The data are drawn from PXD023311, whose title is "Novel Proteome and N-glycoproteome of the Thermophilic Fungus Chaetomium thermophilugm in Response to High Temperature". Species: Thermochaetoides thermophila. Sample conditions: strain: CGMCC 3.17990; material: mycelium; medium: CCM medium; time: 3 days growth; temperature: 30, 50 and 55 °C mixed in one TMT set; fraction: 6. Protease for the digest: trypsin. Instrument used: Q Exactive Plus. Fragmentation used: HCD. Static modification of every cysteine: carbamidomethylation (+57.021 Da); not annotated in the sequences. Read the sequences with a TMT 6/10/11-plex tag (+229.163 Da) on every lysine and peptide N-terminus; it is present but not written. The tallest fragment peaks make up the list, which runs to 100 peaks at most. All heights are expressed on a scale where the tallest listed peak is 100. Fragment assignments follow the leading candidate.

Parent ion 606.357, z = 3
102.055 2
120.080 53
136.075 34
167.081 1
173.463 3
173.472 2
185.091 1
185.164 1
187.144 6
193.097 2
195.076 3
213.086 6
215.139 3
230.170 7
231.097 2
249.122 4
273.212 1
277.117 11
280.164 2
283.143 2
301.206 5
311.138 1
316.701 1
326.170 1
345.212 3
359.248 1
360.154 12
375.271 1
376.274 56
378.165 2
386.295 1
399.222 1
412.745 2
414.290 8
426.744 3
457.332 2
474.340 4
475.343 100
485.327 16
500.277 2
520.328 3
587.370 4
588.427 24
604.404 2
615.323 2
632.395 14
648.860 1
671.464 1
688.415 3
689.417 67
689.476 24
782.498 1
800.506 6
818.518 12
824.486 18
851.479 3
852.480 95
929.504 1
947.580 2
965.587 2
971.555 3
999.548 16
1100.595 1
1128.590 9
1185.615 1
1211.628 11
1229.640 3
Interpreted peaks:
  376.274 y(1)
  475.343 y(2)
  588.427 y(3)
  689.476 y(4)
  818.518 y(5)
  965.587 y(6)
  301.206 b(1)
  414.290 b(2)
  485.327 b(3)
  632.395 b(4)
  689.417 b(5)
  852.480 b(6)
  999.548 b(7)
  1128.590 b(8)
  1229.640 b(9)
  359.248 y(1)-NH3
  671.464 y(4)-H2O
  800.506 y(5)-H2O
  947.580 y(6)-H2O
  1211.628 b(9)-H2O
  273.212 a(1)
  386.295 a(2)
  457.332 a(3)
  604.404 a(4)
  824.486 a(6)
  971.555 a(7)
  1100.595 a(8)
  187.144 int(TL-CO)
  213.086 int(ET-H2O)
  215.139 int(TL)
  231.097 int(ET)
  249.122 int(FE-CO)
  277.117 int(FE)
  283.143 int(YF-CO)
  311.138 int(YF)
  360.154 int(FET-H2O)
  378.165 int(FET)
  102.055 E immonium
  120.080 F immonium
  136.075 Y immonium
  230.170 whole tag
Best match: AIAFGYFETLVK
ID confidence: 99%
Close rivals: none
Formula: C83[13C]8H139N15[15N]2O21 | Monoisotopic mass: 1816.0541 Da | Protein match: ubiquitinyl hydrolase 1 (CTHT_0001060, G0RYY9) | Residues: 265-276 | Species: Chaetomium thermophilum | Neutral mass: 1816.049 Da | Stretches of unproven order: none